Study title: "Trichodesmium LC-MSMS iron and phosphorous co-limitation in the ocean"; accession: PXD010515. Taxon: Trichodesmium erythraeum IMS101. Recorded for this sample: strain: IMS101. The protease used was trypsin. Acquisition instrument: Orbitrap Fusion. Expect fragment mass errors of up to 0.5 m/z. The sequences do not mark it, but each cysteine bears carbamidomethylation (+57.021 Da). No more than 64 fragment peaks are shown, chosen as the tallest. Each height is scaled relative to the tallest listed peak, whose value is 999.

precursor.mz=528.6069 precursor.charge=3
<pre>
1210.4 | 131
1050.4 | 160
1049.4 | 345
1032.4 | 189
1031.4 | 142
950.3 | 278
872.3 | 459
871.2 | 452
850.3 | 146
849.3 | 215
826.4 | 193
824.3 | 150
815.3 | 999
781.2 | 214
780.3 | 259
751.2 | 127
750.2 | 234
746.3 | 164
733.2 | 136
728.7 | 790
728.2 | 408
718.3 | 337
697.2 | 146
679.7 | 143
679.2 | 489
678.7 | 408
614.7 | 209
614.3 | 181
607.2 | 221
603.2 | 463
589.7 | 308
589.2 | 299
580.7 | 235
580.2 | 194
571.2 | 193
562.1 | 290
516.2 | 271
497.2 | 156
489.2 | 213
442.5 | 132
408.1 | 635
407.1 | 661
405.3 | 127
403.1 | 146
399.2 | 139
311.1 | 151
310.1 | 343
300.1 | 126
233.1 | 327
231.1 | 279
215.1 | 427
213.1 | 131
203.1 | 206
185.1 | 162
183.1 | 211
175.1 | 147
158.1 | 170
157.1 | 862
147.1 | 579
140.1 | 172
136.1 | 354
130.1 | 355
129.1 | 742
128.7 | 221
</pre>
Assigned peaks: y1 +K 147.1, y2 +Y 310.1, y3 +P 407.1, y5 +LS 607.2, y8(2+) +RDD 497.2, y9(2+) +F 571.2, y10(2+) +S 614.7, y11(2+) +E 679.2, y12(2+) +V 728.7, b8(2+) 489.2, b10(2+) +LS 589.7, y1-H2O 129.1, b10-H2O(2+) 580.2, Y immonium 136.1
Candidate sequences:
1. KVESFRDDLSPYK | 0.99
Molecular formula: C71H110N18O23
Matched intensity: 29%
Backbone bonds with an ion: 9 of 12
Source protein: 3-keto-disaccharide hydrolase domain-containing protein (Tery_3511, Q10YS3)
Organism: Trichodesmium erythraeum
Stretches of unproven order: R6-D8, L9-S10